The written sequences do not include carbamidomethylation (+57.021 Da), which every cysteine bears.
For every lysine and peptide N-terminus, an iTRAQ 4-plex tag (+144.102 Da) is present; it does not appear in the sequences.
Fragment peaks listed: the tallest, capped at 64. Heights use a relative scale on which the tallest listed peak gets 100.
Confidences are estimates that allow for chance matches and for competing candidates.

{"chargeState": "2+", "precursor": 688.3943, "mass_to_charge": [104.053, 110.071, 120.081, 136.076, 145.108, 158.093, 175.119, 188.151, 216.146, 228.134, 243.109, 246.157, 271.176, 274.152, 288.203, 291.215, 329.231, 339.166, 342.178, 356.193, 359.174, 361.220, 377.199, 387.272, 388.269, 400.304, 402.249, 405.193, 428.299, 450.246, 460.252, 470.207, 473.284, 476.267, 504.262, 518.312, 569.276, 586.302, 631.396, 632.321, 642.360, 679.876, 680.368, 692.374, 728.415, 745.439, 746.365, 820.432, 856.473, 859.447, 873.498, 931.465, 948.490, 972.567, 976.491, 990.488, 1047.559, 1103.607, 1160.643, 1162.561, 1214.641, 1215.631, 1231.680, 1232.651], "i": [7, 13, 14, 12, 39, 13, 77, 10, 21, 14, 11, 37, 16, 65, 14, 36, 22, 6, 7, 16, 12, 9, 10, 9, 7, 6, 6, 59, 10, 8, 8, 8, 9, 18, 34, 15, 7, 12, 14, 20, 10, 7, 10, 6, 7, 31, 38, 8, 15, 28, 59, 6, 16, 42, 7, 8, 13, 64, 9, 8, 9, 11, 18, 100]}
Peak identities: 175.119 y1 | 450.246 y3 | 692.374 y5 | 820.432 y6 | 948.490 y7 | 1047.559 y8 | 1160.643 y9 | 216.146 b1 | 329.231 b2 | 428.299 b3 | 158.093 y1-NH3 | 931.465 y7-NH3 | 188.151 a1 | 400.304 a3 | 679.876 precursor-NH3²⁺ | 120.081 immonium F | 145.108 tag ion
Suggested sequence: ALVQQLEQFR, probability 0.99
Mods: only the fixed ones; Elemental formula: C59[13C]3H102N17[15N]O17; Error: -0.1 ppm; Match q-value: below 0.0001; Protein: Apolipoprotein A-IV (Apoa4, P06728); Measured neutral mass: 1374.774 Da; Stretches of unproven order: L6-E7, Q8-F9

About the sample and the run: Source organism: Mus musculus. Recorded for this sample: material: sperm; itraq mix: Cmtm4 knockout and wild type. The proteins had been digested by trypsin. Acquisition was done on Q Exactive.